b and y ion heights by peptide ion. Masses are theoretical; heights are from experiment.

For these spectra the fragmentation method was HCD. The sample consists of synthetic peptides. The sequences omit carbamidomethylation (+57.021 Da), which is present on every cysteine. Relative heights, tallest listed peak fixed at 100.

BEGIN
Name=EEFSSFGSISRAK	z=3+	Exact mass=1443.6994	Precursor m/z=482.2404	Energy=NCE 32
147.113 = 13 [y1] / 218.150 = 4 [y2] / 259.092 = 10 [b2] / 287.687 = 4 [y5++] / 331.203 = 6 [y6++]
359.714 = 21 [y7++] / 374.251 = 4 [y3] / 433.248 = 48 [y8++] / 461.283 = 45 [y4] / 476.764 = 50 [y9++]
520.280 = 79 [y10++] / 574.367 = 27 [y5] / 593.814 = 36 [y11++] / 658.336 = 2 [y12++] / 661.399 = 33 [y6]
718.421 = 100 [y7] / 865.489 = 23 [y8] / 952.521 = 16 [y9] / 1039.553 = 7 [y10]
END

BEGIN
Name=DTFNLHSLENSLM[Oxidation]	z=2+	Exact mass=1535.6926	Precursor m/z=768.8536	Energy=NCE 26
166.053 = 100 [y1] / 217.082 = 3 [b2] / 279.137 = 28 [y2] / 366.169 = 9 [y3] / 478.193 = 2 [b4]
480.212 = 6 [y4] / 529.251 = 1 [b9++] / 586.273 = 4 [b10++] / 591.277 = 3 [b5] / 609.255 = 3 [y5]
629.789 = 16 [b11++] / 660.816 = 2 [y11++] / 686.331 = 2 [b12++] / 728.336 = 9 [b6] / 809.371 = 1 [y7]
815.368 = 4 [b7] / 928.452 = 7 [b8] / 946.430 = 3 [y8] / 1057.495 = 13 [b9] / 1059.514 = 1 [y9]
1171.538 = 10 [b10] / 1173.557 = 2 [y10] / 1258.570 = 12 [b11] / 1371.654 = 8 [b12]
END

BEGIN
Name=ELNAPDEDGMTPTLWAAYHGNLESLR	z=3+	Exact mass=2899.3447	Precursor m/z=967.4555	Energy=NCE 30
175.119 = 17 [y1] / 243.134 = 33 [b2] / 357.177 = 78 [b3] / 375.235 = 21 [y3] / 428.214 = 27 [b4]
463.246 = 14 [y8++] / 504.278 = 5 [y4] / 580.296 = 6 [y10++] / 615.815 = 14 [y11++] / 708.855 = 19 [y12++]
731.405 = 5 [y6] / 765.397 = 5 [y13++] / 769.336 = 5 [b7] / 788.426 = 63 [y7] / 864.447 = 83 [y15++]
914.971 = 48 [y16++] / 925.485 = 67 [y8] / 980.491 = 5 [y17++] / 1009.002 = 35 [y18++] / 1066.515 = 30 [y19++]
1088.548 = 42 [y9] / 1131.036 = 14 [y20++] / 1159.585 = 41 [y10] / 1188.550 = 16 [y21++] / 1230.623 = 59 [y11]
1237.076 = 100 [y22++] / 1272.595 = 12 [y23++] / 1416.702 = 44 [y12] / 1727.886 = 25 [y15] / 1828.934 = 5 [y16]
END

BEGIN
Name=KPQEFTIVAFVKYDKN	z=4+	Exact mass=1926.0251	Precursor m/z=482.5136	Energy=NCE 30
133.061 = 28 [y1] / 226.155 = 17 [b2] / 261.156 = 11 [y2] / 334.174 = 3 [y5++] / 354.214 = 7 [b3]
366.190 = 6 [b6++] / 376.183 = 7 [y3] / 383.708 = 7 [y6++] / 457.243 = 43 [y7++] / 483.256 = 100 [b4]
492.761 = 72 [y8++] / 539.246 = 18 [y4] / 542.295 = 87 [y9++] / 598.837 = 29 [y10++] / 630.325 = 44 [b5]
649.361 = 13 [y11++] / 667.341 = 30 [y5] / 731.372 = 65 [b6] / 766.409 = 23 [y6] / 844.456 = 24 [b7]
913.478 = 20 [y7] / 984.515 = 23 [y8] / 1083.583 = 6 [y9]
END

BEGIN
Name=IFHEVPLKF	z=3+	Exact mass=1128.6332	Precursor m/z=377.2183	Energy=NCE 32
166.086 = 28 [y1] / 199.613 = 1 [b3++] / 252.663 = 22 [y4++] / 264.134 = 8 [b4++] / 294.181 = 100 [y2]
398.219 = 67 [b3] / 407.265 = 16 [y3] / 435.248 = 22 [y7++] / 504.318 = 61 [y4] / 508.782 = 5 [y8++]
527.261 = 35 [b4] / 603.386 = 8 [y5] / 626.330 = 10 [b5] / 723.382 = 18 [b6] / 732.429 = 7 [y6]
869.488 = 2 [y7]
END

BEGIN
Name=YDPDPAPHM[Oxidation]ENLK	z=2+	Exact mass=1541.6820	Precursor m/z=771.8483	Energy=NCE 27
147.113 = 2 [y1] / 279.098 = 9 [b2] / 374.240 = 1 [y3] / 442.718 = 9 [y7++] / 447.193 = 1 [b8++]
478.237 = 1 [y8++] / 491.177 = 5 [b4] / 526.763 = 65 [y9++] / 584.277 = 4 [y10++] / 632.803 = 100 [y11++]
650.318 = 2 [y5] / 659.267 = 4 [b6] / 690.317 = 6 [y12++] / 787.377 = 2 [y6] / 884.429 = 21 [y7]
955.467 = 2 [y8] / 1052.519 = 21 [y9] / 1167.546 = 2 [y10] / 1264.599 = 4 [y11]
END

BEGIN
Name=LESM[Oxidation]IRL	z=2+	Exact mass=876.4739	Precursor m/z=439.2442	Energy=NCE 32
132.102 = 3 [y1] / 243.134 = 26 [b2] / 288.203 = 11 [y2] / 318.181 = 2 [y5++] / 330.166 = 2 [b3]
373.697 = 1 [b6++] / 401.287 = 14 [y3] / 548.323 = 8 [y4] / 635.354 = 100 [y5] / 746.387 = 12 [b6]
764.397 = 52 [y6]
END

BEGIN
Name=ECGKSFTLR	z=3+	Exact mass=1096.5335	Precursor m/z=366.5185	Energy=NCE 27
175.119 = 27 [y1] / 195.129 = 5 [y3++] / 268.663 = 2 [y4++] / 288.203 = 48 [y2] / 290.081 = 2 [b2]
376.227 = 6 [y6++] / 389.251 = 100 [y3] / 404.737 = 26 [y7++] / 484.753 = 20 [y8++] / 536.319 = 24 [y4]
623.351 = 64 [y5] / 751.446 = 2 [y6] / 808.468 = 1 [y7]
END

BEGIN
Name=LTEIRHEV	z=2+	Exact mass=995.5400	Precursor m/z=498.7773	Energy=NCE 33
118.086 = 4 [y1] / 215.139 = 19 [b2] / 327.190 = 4 [y5++] / 375.716 = 4 [b6++] / 384.188 = 11 [y3]
391.711 = 12 [y6++] / 440.238 = 15 [b7++] / 442.235 = 44 [y7++] / 540.289 = 17 [y4] / 613.367 = 11 [b5]
653.373 = 51 [y5] / 750.426 = 13 [b6] / 782.416 = 100 [y6] / 883.463 = 94 [y7]
END

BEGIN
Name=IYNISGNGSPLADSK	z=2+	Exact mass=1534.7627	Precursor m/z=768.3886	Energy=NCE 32
147.113 = 5 [y1] / 234.145 = 21 [y2] / 277.155 = 53 [b2] / 349.172 = 16 [y3] / 391.198 = 100 [b3]
420.209 = 20 [y4] / 504.282 = 6 [b4] / 533.293 = 2 [y5] / 573.293 = 2 [y12++] / 591.314 = 3 [b5]
630.346 = 63 [y6] / 648.335 = 1 [b6] / 717.378 = 9 [y7] / 774.399 = 19 [y8] / 888.442 = 11 [y9]
945.464 = 38 [y10] / 1032.496 = 88 [y11] / 1145.580 = 16 [y12] / 1259.623 = 18 [y13] / 1422.686 = 2 [y14]
END

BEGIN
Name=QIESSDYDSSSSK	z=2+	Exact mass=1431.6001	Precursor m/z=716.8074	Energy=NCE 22
147.113 = 8 [y1] / 234.145 = 7 [y2] / 242.150 = 49 [b2] / 321.177 = 9 [y3] / 371.193 = 19 [b3]
408.209 = 11 [y4] / 458.225 = 6 [b4] / 488.199 = 3 [y9++] / 495.241 = 20 [y5] / 531.715 = 10 [y10++]
596.236 = 26 [y11++] / 610.268 = 41 [y6] / 652.778 = 5 [y12++] / 660.284 = 3 [b6] / 773.331 = 38 [y7]
888.358 = 51 [y8] / 975.390 = 62 [y9] / 1062.422 = 81 [y10] / 1191.465 = 100 [y11] / 1304.549 = 3 [y12]
END

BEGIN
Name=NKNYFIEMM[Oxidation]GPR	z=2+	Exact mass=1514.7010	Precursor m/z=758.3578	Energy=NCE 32
175.119 = 11 [y1] / 243.145 = 84 [b2] / 272.172 = 6 [y2] / 329.193 = 19 [y3] / 357.188 = 55 [b3]
476.229 = 9 [y4] / 520.251 = 22 [b4] / 607.269 = 33 [y5] / 667.320 = 12 [b5] / 701.336 = 16 [y11++]
736.312 = 56 [y6] / 780.404 = 3 [b6] / 849.396 = 77 [y7] / 996.464 = 100 [y8] / 1159.527 = 89 [y9]
1273.570 = 92 [y10]
END